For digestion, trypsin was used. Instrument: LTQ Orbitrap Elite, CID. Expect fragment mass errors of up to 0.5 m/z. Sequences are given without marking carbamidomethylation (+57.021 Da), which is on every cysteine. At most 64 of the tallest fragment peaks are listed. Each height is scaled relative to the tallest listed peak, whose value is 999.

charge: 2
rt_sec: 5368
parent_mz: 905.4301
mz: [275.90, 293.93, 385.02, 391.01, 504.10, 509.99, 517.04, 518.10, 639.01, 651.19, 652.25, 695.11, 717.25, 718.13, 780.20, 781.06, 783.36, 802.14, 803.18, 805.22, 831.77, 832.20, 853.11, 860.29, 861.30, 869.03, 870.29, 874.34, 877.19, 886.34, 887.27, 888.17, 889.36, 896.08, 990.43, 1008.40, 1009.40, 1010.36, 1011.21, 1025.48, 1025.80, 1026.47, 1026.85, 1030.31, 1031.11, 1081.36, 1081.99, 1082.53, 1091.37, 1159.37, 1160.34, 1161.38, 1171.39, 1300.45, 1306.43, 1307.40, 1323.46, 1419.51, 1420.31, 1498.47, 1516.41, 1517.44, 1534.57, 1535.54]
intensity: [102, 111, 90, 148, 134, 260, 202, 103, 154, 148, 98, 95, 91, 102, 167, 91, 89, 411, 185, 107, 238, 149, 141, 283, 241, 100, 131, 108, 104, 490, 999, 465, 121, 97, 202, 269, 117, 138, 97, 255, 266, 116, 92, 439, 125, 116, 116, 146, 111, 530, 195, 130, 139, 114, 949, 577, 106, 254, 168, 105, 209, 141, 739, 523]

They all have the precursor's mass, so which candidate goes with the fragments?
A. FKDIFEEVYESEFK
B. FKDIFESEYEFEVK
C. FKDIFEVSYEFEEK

A
Matched ions (b and y): 20 for A, 13 for B and 12 for C.

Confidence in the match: confident
Matched peaks: 293.93 (y2); 509.99 (y4); 639.01 (y5); 802.14 (y6); 1030.31 (y8); 1159.37 (y9); 1306.43 (y10); 1419.51 (y11); 1534.57 (y12); 831.77 (y13 2+); 391.01 (b3); 504.10 (b4); 651.19 (b5); 780.20 (b6); 1008.40 (b8); 1171.39 (b9); 1300.45 (b10); 990.43 (b8-H2O); 1498.47 (b12-H2O); 781.06 (b6 isotope); 803.18 (y6 isotope); 1009.40 (b8 isotope); 1031.11 (y8 isotope); 1160.34 (y9 isotope); 1307.40 (y10 isotope); 1535.54 (y12 isotope)